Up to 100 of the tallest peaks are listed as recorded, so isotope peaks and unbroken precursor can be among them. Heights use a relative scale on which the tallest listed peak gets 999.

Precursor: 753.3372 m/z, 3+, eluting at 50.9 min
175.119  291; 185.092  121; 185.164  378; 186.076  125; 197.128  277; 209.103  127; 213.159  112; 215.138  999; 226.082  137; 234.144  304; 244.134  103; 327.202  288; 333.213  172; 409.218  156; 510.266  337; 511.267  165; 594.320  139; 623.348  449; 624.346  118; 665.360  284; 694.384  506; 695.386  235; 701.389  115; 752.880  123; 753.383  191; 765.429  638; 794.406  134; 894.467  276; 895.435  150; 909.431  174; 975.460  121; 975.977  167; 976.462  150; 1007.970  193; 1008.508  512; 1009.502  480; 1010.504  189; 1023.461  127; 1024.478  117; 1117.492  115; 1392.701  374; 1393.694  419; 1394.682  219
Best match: LVNMYQENDQNDEAFNVSK - confident, 99%
Formula: C95H144N26O36S; Intensity explained: 20%; Bond coverage: 9 of 18; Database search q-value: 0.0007; Organism: Aspergillus brasiliensis; Observed mass: 2256.990 Da; Order not fixed by the main ion series: L1-V2, M4-Q10, F15-N16, S18-K19
Annotated peaks: 185.164 is a2; 234.144 is y2; 327.202 is b3; 665.360 is y6; 909.431 is y8; 333.213 is y3; 594.320 is y5; 794.406 is y7; 1023.461 is y9; 213.159 is b2
Probably co-isolated: EIGSSM[Oxidation]DKPSSINEAAITSFR, 3+, precursor 752.70. Ions: 175.119 is y1; 409.218 is y3; 510.266 is y4; 623.348 is y5; 694.384 is y6; 765.429 is y7; 894.467 is y8; 1008.508 is y9; 1392.701 is y13

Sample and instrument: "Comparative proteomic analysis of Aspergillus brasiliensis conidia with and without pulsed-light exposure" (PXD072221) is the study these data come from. The sample originates from Aspergillus brasiliensis CBS 101740. Sample conditions: strain: CBS 101740; material: conidia; treatment: pulsed light; dose: 1.24 J/cm2. Proteins were subjected to digestion with trypsin. Recorded on Q Exactive HF.